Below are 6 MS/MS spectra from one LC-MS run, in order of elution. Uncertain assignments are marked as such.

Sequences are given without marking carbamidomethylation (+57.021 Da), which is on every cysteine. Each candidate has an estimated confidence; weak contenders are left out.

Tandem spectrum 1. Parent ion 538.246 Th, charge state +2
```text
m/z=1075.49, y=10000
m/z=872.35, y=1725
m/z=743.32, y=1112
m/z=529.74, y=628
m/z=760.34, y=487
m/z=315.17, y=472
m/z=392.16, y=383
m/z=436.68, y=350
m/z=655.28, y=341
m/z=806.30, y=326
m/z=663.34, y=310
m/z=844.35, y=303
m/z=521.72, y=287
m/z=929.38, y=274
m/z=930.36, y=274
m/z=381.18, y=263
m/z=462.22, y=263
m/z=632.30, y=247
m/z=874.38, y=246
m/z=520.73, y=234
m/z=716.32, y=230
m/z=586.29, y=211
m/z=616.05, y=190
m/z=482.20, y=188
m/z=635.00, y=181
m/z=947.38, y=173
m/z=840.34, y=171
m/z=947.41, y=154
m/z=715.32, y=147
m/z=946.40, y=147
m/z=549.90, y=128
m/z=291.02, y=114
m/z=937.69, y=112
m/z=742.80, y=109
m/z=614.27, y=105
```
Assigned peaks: y3-H2O 315.17 | b6(2+) 436.68 | y4 462.22 | b4 614.27 | a5 715.32 | b5 743.32 | y6 806.30 | b6 872.35 | b7 929.38 | p 1075.49
Leading candidate: LRY(+79.97)TEEGK - confident, 98%
Mods: phosphorylation on Y3
Calculated monoisotopic mass: 1074.4747 Da
Bonds covered: 5 of 7

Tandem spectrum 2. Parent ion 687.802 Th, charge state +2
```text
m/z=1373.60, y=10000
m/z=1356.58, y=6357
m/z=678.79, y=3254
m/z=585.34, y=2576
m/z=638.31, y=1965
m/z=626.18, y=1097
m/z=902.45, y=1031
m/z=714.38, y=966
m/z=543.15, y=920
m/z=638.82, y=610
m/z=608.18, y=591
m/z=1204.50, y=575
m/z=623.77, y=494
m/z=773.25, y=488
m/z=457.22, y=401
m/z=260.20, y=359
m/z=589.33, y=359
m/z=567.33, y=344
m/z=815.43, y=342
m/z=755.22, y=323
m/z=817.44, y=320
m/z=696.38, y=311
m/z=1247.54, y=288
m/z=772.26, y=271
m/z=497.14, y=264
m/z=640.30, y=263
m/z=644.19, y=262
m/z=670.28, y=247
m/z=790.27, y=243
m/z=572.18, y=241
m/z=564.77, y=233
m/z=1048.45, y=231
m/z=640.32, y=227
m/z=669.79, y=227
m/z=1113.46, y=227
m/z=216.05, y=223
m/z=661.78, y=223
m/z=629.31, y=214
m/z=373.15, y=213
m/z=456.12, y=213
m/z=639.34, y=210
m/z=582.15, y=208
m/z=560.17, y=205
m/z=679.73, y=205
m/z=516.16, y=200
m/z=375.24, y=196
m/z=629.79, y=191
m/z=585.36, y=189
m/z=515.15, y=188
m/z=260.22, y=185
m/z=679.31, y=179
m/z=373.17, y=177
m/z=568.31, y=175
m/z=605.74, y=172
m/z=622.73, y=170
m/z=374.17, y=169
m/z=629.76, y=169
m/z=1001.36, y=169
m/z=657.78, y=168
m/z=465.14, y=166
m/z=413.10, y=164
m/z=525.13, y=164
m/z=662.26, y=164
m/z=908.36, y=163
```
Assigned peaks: y2 260.20 | b3-NH3 456.12 | b4-NH3 543.15 | b4 560.17 | y5-NH3 568.31 | y5 585.34 | y10(2+) 623.77 | p-H3PO4(2+) 638.82 | b5-NH3 644.19 | p-H2O(2+) 678.79 | y6-H2O 696.38 | y6 714.38 | b6-H2O 772.26 | b6-NH3 773.25 | b6 790.27 | y7 815.43 | y8 902.45 | b8 1001.36
Leading candidate: QTY(+79.97)STEPNNLK - confident, 98%
Mods: phosphorylation on Y3
Calculated monoisotopic mass: 1373.5864 Da
Bonds covered: 7 of 10

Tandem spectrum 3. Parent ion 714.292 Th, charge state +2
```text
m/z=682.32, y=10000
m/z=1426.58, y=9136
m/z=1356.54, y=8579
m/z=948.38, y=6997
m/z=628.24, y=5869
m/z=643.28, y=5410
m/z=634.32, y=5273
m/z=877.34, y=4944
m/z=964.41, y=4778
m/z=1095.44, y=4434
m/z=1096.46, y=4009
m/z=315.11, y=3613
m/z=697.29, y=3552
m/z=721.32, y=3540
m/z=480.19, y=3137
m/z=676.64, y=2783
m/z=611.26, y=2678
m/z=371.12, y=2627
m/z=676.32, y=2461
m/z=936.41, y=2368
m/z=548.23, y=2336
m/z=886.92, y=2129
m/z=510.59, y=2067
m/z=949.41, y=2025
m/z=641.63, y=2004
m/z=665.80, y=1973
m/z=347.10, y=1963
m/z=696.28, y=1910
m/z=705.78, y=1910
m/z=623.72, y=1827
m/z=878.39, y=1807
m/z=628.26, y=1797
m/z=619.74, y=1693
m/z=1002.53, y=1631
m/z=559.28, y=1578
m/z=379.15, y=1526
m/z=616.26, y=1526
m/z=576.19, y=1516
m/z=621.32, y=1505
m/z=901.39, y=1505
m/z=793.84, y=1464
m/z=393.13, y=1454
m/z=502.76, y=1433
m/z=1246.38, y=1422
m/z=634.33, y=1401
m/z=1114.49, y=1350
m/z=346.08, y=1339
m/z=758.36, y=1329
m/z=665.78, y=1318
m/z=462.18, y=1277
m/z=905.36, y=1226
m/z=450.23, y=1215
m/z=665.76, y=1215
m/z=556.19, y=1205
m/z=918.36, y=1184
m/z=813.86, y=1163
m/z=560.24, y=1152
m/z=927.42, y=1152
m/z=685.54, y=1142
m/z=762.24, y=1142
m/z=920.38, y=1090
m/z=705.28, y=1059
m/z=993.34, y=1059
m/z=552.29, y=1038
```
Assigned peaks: b3-H2O 315.11 | b4-H2O 462.18 | b4 480.19 | y10(2+) 548.23 | y6-H2O 559.28 | y11-NH3(2+) 619.74 | y11(2+) 628.24 | y7 634.32 | p-H2O(2+) 705.28 | p-NH3(2+) 705.78 | y8 877.34 | y9 948.38 | y10 1095.44 | y12 1356.54
Leading candidate: ATCFAY(+79.97)GQTGSGK - confident, 99%
Mods: phosphorylation on Y6
Calculated monoisotopic mass: 1426.5588 Da
Bonds covered: 6 of 12

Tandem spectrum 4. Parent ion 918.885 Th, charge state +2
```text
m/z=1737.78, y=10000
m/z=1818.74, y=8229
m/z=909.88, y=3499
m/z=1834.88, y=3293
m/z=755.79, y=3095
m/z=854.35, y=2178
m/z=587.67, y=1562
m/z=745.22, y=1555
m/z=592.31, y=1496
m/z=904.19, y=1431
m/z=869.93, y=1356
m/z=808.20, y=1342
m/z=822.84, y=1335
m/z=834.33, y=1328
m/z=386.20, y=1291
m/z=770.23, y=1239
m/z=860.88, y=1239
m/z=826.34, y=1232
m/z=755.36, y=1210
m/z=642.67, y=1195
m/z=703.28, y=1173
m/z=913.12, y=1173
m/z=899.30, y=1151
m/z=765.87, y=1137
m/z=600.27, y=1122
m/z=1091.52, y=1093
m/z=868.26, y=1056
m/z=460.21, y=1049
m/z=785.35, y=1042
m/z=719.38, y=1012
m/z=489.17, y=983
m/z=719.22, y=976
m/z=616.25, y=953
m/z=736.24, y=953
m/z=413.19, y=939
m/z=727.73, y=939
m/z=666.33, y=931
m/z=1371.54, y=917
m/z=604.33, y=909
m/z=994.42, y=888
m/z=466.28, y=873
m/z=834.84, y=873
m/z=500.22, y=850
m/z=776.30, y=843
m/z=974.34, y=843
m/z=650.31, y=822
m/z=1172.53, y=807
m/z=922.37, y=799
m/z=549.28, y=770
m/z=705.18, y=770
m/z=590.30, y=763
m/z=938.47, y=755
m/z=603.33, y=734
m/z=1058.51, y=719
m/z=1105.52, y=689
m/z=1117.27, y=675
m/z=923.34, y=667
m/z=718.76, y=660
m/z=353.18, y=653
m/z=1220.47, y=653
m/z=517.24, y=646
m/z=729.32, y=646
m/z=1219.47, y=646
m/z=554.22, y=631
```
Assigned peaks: b4 386.20 | b5-NH3 500.22 | b5 517.24 | y5 549.28 | b6-H2O 600.27 | p-H2O(2+) 909.88 | y11 1219.47 | y11 M+1 1220.47
Leading candidate: GLSQMTTS(+79.97)ADTDVDTSK - possible, 50%; GLSQMTT(+79.97)SADTDVDTSK - unlikely, 20%; GLSQMTTSADT(+79.97)DVDTSK - unlikely, 15%
The peaks do not settle the modification site.

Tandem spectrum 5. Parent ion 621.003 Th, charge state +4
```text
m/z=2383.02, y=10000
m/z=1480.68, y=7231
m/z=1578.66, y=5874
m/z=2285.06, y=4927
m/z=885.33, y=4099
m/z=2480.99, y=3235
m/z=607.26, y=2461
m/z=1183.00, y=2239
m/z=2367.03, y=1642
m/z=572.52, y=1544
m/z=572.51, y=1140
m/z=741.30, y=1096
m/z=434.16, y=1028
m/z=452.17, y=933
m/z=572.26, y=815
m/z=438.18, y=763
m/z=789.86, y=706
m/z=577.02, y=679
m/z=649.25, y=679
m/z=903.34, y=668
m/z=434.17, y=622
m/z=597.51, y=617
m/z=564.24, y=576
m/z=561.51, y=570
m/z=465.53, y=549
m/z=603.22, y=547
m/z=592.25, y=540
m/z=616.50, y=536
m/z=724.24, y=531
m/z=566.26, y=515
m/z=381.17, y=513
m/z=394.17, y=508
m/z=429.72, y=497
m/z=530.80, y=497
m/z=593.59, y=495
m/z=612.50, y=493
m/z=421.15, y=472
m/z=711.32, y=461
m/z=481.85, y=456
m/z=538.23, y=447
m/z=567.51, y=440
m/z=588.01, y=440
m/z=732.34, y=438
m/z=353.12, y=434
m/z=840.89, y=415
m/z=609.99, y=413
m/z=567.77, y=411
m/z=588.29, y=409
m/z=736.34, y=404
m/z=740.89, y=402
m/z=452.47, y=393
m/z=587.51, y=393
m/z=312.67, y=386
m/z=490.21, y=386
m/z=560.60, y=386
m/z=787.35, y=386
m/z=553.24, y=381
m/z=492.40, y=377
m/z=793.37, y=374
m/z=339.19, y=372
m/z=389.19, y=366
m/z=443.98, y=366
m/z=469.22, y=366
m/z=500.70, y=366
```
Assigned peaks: b5(2+) 353.12 | b7(2+) 452.17 | y10(3+) 465.53 | b8(2+) 500.70 | b4 538.23 | b5-H3PO4 607.26 | p-H2O(4+) 616.50 | y11(2+) 741.30 | b7-H2O 885.33 | b7 903.34 | y12-H3PO4 1480.68 | y12 1578.66 | p 2480.99
Leading candidate: ERDHS(+79.97)PTPSVFNS(+79.97)DEERYR - possible, 40%; ERDHS(+79.97)PTPS(+79.97)VFNSDEERYR - unlikely, 30%; ERDHS(+79.97)PTPSVFNSDEERY(+79.97)R - unlikely, 20%
The peaks do not settle the modification site.

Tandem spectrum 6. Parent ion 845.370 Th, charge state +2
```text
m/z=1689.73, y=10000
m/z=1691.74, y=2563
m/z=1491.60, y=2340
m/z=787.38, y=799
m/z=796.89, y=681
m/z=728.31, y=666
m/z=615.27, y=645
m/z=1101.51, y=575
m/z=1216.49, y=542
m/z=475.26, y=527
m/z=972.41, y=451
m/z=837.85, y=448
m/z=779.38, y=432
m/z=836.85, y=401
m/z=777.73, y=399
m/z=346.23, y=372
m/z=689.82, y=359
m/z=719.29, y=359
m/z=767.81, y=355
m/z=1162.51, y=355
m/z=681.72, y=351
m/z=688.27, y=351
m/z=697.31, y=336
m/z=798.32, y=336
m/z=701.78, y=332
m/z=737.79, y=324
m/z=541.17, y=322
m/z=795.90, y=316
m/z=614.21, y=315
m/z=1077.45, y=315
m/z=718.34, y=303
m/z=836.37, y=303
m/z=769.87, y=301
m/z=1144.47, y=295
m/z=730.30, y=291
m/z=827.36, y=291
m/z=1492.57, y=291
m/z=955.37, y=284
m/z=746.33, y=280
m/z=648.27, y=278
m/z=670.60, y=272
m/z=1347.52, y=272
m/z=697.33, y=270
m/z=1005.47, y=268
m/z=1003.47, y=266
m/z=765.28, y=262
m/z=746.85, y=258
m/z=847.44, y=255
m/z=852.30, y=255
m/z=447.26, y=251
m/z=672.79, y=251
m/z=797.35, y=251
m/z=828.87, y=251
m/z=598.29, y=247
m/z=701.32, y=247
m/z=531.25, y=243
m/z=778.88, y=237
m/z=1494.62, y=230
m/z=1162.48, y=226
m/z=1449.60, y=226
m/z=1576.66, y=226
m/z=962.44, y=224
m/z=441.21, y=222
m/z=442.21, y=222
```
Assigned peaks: y3 441.21 | a4 447.26 | b4 475.26 | y5 615.27 | y12-H3PO4(2+) 697.31 | b6-NH3 701.32 | b6 718.34 | y12-NH3(2+) 737.79 | y13-H3PO4(2+) 746.85 | p-H2O(2+) 836.37 | p-NH3(2+) 836.85 | y8-NH3 955.37 | y8 972.41 | y9-H3PO4 1003.47 | b10-H2O 1144.47 | b10 1162.51 | y12 1491.60 | p 1689.73
Leading candidate: VVFENEQDNSSLT(+79.97)K - possible, 60%; VVFENEQDNSS(+79.97)LTK - unlikely, 25%; VVFENEQDNS(+79.97)SLTK - unlikely, 10%
The peaks do not settle the modification site.

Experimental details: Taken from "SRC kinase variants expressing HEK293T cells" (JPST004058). Sample from Homo sapiens. Experimental condition: strain: HEK293T; material: cell lysate; extract: TiO2 phosphopeptide enrichment. Proteins were subjected to digestion with trypsin.